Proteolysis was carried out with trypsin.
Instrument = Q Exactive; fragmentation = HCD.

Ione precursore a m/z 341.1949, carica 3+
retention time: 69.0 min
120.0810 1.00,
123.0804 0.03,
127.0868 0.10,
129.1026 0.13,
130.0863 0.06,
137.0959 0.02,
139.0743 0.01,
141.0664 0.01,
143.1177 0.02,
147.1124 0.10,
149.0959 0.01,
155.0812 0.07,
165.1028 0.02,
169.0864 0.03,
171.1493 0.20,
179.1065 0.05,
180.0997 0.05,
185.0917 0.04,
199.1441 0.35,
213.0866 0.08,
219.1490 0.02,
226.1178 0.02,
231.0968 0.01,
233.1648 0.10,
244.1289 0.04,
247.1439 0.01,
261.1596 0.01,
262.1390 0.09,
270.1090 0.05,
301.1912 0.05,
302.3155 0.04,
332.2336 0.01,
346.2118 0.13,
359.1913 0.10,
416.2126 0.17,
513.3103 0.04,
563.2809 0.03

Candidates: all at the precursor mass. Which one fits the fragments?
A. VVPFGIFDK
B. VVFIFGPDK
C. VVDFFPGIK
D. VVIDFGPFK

The answer is B.

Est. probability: 0.99
Identified fragments: y1 = 147.1124, y2 = 262.1390, y3 = 359.1913, y3^2 = 180.0997, y4 = 416.2126, y5 = 563.2809, b2 = 199.1441, b3 = 346.2118, y1-H2O = 129.1026, y1-NH3 = 130.0863, y2-H2O = 244.1289, a2 = 171.1493, int(GP-CO) = 127.0868, int(GP) = 155.0812, int(PD-CO) = 185.0917, int(PD) = 213.0866, int(VF-CO) = 219.1490, int(FI-CO) = 233.1648, int(VF) = 247.1439, int(FI) = 261.1596, int(GPD) = 270.1090, imm. F = 120.0810